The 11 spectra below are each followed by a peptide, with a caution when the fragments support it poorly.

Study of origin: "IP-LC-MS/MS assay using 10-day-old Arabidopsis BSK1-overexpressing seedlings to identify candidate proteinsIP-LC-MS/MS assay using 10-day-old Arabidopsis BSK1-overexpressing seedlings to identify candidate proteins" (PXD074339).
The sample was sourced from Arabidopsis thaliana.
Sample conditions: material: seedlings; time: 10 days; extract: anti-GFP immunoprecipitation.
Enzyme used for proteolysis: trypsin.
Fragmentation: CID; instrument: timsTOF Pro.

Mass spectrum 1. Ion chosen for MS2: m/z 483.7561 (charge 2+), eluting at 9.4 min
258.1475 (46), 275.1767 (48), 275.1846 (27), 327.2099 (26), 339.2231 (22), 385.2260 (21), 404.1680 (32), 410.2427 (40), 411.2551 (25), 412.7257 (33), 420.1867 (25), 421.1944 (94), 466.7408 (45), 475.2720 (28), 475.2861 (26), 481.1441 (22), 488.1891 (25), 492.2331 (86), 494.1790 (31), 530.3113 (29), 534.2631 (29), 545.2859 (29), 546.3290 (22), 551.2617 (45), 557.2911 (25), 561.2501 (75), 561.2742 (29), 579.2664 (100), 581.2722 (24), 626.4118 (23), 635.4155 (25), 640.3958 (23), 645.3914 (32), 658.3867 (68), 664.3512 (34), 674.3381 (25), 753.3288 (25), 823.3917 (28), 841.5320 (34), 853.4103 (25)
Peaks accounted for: no ion series assigned
Assignment: not identified

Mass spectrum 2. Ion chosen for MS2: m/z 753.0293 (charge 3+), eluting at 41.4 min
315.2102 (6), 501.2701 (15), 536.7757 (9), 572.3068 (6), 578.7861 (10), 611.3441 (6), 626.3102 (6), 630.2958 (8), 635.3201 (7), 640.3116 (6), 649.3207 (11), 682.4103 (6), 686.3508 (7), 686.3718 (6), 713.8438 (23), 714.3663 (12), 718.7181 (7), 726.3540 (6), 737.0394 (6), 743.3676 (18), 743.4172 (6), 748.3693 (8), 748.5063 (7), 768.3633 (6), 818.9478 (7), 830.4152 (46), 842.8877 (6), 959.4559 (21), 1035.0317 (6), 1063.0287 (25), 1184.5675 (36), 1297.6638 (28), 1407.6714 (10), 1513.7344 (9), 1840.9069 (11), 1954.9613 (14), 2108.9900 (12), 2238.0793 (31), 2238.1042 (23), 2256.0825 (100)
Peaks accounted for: no ion series assigned
Assignment: no reliable match

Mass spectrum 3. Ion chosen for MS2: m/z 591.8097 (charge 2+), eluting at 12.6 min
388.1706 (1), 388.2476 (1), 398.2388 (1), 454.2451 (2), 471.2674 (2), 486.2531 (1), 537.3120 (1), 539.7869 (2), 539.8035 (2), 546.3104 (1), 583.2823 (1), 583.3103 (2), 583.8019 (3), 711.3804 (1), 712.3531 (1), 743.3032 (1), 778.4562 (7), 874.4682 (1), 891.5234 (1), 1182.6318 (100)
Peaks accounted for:
ion	m/z
y4	471.27
y7^2	398.24
b3	388.17
b6	712.35
y4-NH3	454.25
y8-NH3	891.52
Assignment: NC(cam)LPARPAQR 0.55

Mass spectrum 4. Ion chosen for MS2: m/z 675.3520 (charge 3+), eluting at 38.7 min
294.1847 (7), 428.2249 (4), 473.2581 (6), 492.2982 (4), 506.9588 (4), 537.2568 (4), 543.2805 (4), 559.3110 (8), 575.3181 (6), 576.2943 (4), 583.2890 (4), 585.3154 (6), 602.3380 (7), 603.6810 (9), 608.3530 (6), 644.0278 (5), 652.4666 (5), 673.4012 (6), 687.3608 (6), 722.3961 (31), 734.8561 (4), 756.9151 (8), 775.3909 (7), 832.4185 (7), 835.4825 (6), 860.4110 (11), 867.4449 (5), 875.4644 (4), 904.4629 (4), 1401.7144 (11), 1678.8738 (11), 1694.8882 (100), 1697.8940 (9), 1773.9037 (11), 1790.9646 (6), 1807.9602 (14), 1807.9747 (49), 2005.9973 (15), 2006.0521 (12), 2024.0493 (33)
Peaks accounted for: no ion series assigned
Assignment: unidentified

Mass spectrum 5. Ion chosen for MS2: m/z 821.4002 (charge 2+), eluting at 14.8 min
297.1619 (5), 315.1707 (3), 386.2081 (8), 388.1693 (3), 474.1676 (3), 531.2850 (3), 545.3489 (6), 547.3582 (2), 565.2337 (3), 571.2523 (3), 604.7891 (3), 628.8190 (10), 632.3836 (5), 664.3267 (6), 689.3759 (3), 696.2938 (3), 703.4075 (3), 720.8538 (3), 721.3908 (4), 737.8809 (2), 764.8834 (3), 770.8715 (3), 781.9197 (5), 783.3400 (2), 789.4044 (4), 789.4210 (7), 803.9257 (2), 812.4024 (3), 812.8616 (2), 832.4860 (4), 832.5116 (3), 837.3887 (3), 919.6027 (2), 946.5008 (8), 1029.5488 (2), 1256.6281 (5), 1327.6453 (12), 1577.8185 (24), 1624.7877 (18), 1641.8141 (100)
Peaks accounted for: no ion series assigned
Assignment: none found

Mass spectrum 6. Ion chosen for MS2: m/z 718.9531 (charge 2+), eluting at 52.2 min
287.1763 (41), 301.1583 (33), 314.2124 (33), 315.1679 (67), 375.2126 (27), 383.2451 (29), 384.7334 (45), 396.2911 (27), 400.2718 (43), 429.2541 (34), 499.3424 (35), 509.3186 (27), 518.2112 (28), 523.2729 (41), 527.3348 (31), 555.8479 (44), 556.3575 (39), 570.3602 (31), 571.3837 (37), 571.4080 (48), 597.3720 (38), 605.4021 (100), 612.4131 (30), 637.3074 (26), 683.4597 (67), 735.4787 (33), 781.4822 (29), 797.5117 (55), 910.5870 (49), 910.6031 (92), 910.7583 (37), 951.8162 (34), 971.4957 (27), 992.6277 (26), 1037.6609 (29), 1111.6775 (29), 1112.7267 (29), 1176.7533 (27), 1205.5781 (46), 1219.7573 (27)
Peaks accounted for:
ion	m/z
y3	400.27
y6	683.46
y7	797.51
y8	910.59
y10^2	555.85
y11^2	605.40
b11	1037.66
y3-NH3	383.25
b6-H2O	509.32
Assignment: GGLVSILNLGLPKR 0.85
Mods: none | Precursor mass error: +2.9 ppm

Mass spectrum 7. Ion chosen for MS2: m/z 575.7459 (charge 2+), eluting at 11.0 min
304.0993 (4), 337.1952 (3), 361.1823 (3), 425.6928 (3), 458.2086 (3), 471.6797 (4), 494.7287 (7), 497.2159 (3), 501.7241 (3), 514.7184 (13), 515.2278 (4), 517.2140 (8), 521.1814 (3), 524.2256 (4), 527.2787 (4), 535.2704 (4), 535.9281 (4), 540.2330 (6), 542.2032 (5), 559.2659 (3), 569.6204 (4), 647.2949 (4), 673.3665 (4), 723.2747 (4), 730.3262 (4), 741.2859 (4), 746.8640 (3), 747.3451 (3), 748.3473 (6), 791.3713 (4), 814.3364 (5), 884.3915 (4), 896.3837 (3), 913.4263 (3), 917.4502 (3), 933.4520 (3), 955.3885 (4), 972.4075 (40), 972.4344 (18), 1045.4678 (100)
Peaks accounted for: no ion series assigned
Assignment: none found

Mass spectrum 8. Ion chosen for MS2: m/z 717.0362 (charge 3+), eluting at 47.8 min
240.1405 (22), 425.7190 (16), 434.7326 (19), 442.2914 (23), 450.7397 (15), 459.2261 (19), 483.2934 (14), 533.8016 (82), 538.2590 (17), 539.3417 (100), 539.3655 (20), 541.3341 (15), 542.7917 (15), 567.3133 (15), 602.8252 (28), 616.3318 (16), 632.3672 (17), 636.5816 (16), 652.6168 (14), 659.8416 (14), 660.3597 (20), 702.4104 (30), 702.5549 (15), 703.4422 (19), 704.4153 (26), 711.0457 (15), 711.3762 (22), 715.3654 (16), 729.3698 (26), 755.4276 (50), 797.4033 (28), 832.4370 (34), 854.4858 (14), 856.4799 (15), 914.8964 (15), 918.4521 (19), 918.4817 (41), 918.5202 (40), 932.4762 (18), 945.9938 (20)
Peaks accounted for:
ion	m/z
y8	918.45
b8^2	425.72
b12^2	659.84
b8-H2O	832.44
Assignment: VAHEVSNLIHMSEQNITAR 0.40

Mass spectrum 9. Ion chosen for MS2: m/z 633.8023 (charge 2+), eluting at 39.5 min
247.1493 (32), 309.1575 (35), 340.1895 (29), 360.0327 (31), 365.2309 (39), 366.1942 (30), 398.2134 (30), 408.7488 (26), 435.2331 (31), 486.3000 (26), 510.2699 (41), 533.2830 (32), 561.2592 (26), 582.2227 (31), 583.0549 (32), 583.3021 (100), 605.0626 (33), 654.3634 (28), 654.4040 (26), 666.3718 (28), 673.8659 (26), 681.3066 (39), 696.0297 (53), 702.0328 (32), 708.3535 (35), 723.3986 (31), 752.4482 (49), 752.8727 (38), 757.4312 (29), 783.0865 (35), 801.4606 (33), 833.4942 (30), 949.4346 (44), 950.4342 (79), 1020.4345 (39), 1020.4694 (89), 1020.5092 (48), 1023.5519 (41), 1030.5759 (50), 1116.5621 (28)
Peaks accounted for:
ion	m/z
y8	949.43
y9	1020.47
b6	561.26
Assignment: FVAGGEDMWVR 0.65

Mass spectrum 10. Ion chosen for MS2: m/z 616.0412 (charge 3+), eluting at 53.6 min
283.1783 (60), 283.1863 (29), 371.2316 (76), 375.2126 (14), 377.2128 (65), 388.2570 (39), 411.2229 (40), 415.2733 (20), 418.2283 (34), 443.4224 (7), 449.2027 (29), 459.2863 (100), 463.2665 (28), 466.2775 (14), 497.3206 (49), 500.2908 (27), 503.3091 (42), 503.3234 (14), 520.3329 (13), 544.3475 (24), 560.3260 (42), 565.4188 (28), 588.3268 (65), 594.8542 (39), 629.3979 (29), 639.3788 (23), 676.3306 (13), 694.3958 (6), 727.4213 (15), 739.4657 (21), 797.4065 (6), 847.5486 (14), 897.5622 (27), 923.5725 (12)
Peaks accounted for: no ion series assigned
Assignment: no peptide assigned

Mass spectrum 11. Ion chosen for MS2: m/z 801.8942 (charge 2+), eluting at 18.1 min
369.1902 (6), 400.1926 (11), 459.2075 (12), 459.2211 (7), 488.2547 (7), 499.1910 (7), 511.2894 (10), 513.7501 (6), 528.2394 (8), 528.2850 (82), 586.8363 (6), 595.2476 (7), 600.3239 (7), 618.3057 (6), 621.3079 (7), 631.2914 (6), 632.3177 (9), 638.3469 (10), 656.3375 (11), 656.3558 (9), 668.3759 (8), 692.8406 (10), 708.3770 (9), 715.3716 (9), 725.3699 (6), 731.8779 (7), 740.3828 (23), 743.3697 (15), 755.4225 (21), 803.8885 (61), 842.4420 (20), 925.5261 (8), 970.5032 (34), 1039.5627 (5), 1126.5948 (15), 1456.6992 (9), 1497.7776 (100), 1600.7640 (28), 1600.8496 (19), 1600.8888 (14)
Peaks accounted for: no ion series assigned
Assignment: no confident match